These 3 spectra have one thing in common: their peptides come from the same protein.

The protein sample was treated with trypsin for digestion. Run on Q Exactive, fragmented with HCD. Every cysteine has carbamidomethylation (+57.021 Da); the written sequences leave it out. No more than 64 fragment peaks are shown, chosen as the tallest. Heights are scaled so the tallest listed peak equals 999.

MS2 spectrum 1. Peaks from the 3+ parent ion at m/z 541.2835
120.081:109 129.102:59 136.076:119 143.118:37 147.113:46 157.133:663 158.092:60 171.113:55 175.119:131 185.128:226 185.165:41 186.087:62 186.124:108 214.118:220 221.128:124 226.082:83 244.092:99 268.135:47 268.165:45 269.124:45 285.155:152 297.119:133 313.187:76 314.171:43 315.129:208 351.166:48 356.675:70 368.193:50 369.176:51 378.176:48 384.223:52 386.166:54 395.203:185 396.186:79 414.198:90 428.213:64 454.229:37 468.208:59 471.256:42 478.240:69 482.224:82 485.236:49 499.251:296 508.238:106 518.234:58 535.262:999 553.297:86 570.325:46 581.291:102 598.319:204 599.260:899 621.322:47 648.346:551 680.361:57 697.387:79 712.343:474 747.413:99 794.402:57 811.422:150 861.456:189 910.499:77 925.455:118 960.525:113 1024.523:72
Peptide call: AIENAVVNVLGM[+15.9949]GYR
Confidence in the match: near certain
Interpreted peaks:
120.081 109 ?
129.102 59 ?
136.076 119 immonium Y
143.118 37 int. AV-CO
147.113 46 ?
157.133 663 a2
158.092 60 y1-NH3
171.113 55 int. AV
175.119 131 y1
185.128 226 b2
185.165 41 ?
186.087 62 int. NA
186.124 108 int. VN-CO
214.118 220 int. VN
221.128 124 ?
226.082 83 int. EN-H2O
244.092 99 int. EN
268.135 47 ?
268.165 45 ?
269.124 45 ?
285.155 152 int. NAV
297.119 133 int. ENA-H2O
313.187 76 int. VVN
314.171 43 b3
315.129 208 int. ENA
351.166 48 ?
356.675 70 y6^2
368.193 50 ?
369.176 51 ?
378.176 48 y3-NH3
384.223 52 int. NAVV
386.166 54 ?
395.203 185 y3
396.186 79 ?
414.198 90 int. ENAV
428.213 64 b4
454.229 37 ?
468.208 59 ?
471.256 42 a5
478.240 69 y4-CH4SO
482.224 82 b5-NH3
485.236 49 ?
499.251 296 b5
508.238 106 ?
518.234 58 ?
535.262 999 y5-CH4SO
553.297 86 ?
570.325 46 a6
581.291 102 b6-NH3
598.319 204 b6
599.260 899 y5
621.322 47 ?
648.346 551 y6-CH4SO
680.361 57 b7-NH3
697.387 79 b7
712.343 474 y6
747.413 99 y7-CH4SO
794.402 57 b8-NH3
811.422 150 parent^2
861.456 189 y8-CH4SO
910.499 77 b9
925.455 118 y8
960.525 113 y9-CH4SO
1024.523 72 y9

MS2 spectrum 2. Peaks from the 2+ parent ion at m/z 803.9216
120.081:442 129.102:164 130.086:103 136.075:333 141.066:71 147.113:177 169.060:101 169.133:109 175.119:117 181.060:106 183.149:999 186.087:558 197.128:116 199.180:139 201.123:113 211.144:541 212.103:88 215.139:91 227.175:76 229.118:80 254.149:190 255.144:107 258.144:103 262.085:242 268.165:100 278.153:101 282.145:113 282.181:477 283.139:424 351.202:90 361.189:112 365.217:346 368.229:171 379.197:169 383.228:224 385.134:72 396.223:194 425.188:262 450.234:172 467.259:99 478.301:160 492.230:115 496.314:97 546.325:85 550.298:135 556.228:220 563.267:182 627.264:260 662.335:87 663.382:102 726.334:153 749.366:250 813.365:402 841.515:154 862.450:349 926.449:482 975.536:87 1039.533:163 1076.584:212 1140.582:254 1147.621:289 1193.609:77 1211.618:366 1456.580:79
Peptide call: ANPIATILSVAMM[+15.9949]MK
Confidence in the match: very likely
Other contenders: ANPIATILSVAMMM[+15.9949]K (long shot)
The doubt is over which residue is modified.
Interpreted peaks for the first candidate:
120.081 442 ?
129.102 164 y1-H2O
130.086 103 y1-NH3
136.075 333 ?
141.066 71 ?
147.113 177 y1
169.060 101 b2-NH3
169.133 109 ?
175.119 117 ?
181.060 106 ?
183.149 999 ?
186.087 558 b2
197.128 116 ?
199.180 139 ?
201.123 113 ?
211.144 541 ?
212.103 88 ?
215.139 91 ?
227.175 76 ?
229.118 80 ?
254.149 190 ?
255.144 107 a3
258.144 103 int. SVA
262.085 242 ?
268.165 100 ?
278.153 101 y2
282.145 113 ?
282.181 477 int. PIA
283.139 424 b3
351.202 90 ?
361.189 112 y3-CH4SO
365.217 346 ?
368.229 171 a4
379.197 169 b4-NH3
383.228 224 int. PIAT
385.134 72 ?
396.223 194 b4
425.188 262 y3
450.234 172 b5-NH3
467.259 99 b5
478.301 160 ?
492.230 115 y4-CH4SO
496.314 97 int. PIATI
546.325 85 ?
550.298 135 b6-H2O
556.228 220 y4
563.267 182 y5-CH4SO
627.264 260 y5
662.335 87 y6-CH4SO
663.382 102 b7-H2O
726.334 153 y6
749.366 250 y7-CH4SO
813.365 402 y7
841.515 154 ?
862.450 349 y8-CH4SO
926.449 482 y8
975.536 87 y9-CH4SO
1039.533 163 y9
1076.584 212 y10-CH4SO
1140.582 254 y10
1147.621 289 y11-CH4SO
1193.609 77 y11-H2O
1211.618 366 y11
1456.580 79 ?

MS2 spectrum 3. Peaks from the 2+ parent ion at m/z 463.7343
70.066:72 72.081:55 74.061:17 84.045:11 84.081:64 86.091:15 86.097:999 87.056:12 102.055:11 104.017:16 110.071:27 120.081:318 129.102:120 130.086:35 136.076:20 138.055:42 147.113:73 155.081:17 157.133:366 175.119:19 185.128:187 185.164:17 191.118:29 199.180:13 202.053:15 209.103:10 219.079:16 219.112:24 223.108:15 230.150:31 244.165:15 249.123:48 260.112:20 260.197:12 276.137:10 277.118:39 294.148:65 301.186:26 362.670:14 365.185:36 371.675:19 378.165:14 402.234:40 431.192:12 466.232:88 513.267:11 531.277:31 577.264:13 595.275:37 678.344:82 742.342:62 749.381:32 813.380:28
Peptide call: LAFETAM[+15.9949]K
Confidence in the match: near certain
Interpreted peaks:
70.066 72 ?
72.081 55 ?
74.061 17 immonium T
84.045 11 immonium E-H2O
84.081 64 immonium K-NH3
86.091 15 ?
86.097 999 immonium L/I
87.056 12 ?
102.055 11 immonium E
104.017 16 ?
110.071 27 ?
120.081 318 immonium F
129.102 120 y1-H2O
130.086 35 y1-NH3
136.076 20 ?
138.055 42 ?
147.113 73 y1
155.081 17 ?
157.133 366 a2
175.119 19 ?
185.128 187 b2
185.164 17 ?
191.118 29 int. AF-CO
199.180 13 ?
202.053 15 ?
209.103 10 ?
219.079 16 int. AM[+15.9949]
219.112 24 int. AF
223.108 15 ?
230.150 31 y2-CH4SO
244.165 15 ?
249.123 48 ?
260.112 20 ?
260.197 12 ?
276.137 10 y2-H2O
277.118 39 y2-NH3
294.148 65 y2
301.186 26 y3-CH4SO
362.670 14 y6-H2O^2
365.185 36 y3
371.675 19 y6^2
378.165 14 int. FET
402.234 40 y4-CH4SO
431.192 12 ?
466.232 88 y4
513.267 11 ?
531.277 31 y5-CH4SO
577.264 13 y5-H2O
595.275 37 y5
678.344 82 y6-CH4SO
742.342 62 y6
749.381 32 y7-CH4SO
813.380 28 y7

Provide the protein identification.
3-isopropylmalate dehydrogenase (leuB, A3DHI2, Acetivibrio thermocellus).

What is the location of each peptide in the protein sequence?
LAFETAMK (176-183), ANPIATILSVAMMMK (294-308), AIENAVVNVLGMGYR (319-333).

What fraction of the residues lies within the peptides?
Sequence coverage is 10% (38 of 362 residues).